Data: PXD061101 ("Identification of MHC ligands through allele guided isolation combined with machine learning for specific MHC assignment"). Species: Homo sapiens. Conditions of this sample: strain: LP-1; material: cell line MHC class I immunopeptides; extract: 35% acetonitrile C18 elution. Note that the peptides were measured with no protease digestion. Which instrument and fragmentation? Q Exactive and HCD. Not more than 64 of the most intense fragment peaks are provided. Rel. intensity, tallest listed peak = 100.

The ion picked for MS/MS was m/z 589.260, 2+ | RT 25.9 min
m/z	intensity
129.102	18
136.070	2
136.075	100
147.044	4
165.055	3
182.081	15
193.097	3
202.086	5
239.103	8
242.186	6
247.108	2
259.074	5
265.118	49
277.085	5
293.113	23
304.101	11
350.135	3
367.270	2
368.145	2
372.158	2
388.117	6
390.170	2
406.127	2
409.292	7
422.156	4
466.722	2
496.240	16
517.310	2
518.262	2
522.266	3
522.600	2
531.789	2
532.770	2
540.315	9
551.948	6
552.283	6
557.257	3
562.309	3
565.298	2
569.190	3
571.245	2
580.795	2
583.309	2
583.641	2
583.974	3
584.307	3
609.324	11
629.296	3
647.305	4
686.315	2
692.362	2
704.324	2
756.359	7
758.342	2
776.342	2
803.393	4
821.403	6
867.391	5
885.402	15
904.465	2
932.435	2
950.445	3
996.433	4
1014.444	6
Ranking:
* YEEM[+15.9949]LKEGY [0.99]
Formula: C52H76N10O19S
Calculated monoisotopic mass: 1176.5009 Da
Share of listed intensity explained: 71%
Bonds covered: 8 of 8
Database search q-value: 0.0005
Neutral mass: 1176.505 Da
Assignments:
- 136.075: imm. Y
- 182.081: y_1
- 239.103: y_2
- 242.186: internal-LK
- 259.074: internal-EM[+15.9949]-H2O
- 265.118: a_2
- 277.085: internal-EM[+15.9949]
- 293.113: b_2
- 350.135: y_3-H2O
- 368.145: y_3
- 372.158: internal-EM[+15.9949]L-H2O
- 388.117: internal-EEM[+15.9949]-H2O
- 390.170: internal-EM[+15.9949]L
- 406.127: internal-EEM[+15.9949]
- 422.156: b_3
- 496.240: y_4
- 518.262: internal-EM[+15.9949]LK
- 557.257: precursor-CH4SO 2+
- 569.190: b_4
- 609.324: y_5
- 692.362: y_6-CH4SO
- 756.359: y_6
- 821.403: y_7-CH4SO
- 867.391: y_7-H2O
- 885.402: y_7
- 932.435: b_8-CH4SO
- 950.445: y_8-CH4SO
- 996.433: b_8
- 1014.444: y_8